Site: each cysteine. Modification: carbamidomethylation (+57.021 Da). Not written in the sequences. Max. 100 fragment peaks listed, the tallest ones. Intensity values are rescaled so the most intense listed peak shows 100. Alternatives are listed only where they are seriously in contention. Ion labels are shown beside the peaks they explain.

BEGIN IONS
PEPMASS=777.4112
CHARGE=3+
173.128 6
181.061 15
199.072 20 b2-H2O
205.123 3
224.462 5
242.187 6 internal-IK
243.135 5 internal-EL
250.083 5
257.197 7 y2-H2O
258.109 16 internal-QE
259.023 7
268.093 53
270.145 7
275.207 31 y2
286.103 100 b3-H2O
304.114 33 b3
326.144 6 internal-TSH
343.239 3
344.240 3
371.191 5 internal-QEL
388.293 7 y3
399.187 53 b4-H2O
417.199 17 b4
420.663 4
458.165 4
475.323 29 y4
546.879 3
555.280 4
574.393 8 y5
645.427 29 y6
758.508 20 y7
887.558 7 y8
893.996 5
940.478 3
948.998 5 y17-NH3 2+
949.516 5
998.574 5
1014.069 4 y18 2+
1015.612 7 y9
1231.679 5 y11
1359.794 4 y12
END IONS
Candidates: {"[Acetyl]-SSSLQTSHTKTDQELAVSIKK": "99%"}
Modifications: acetylation on the N-terminus
Calculated monoisotopic mass: 2329.2125 Da
Precursor error: -0.3 ppm
Share of listed intensity explained: 75%
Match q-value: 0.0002
Protein match: Uncharacterized protein (BJF96_g8706, A0A2J8DQX3)
Position in protein: 2-22
Organism: Verticillium dahliae
Precursor neutral mass: 2329.212 Da
Residues whose order the peaks leave open: S1-S3, Q5-T9, T11-D12

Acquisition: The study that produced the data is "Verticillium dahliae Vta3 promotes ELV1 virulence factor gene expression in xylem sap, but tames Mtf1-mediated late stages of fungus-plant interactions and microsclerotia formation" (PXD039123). organism=Verticillium dahliae JR2. The digest was prepared with trypsin. MS instrument: Q Exactive HF. Fragments with a clear isotope pattern were recalculated as singly charged ions.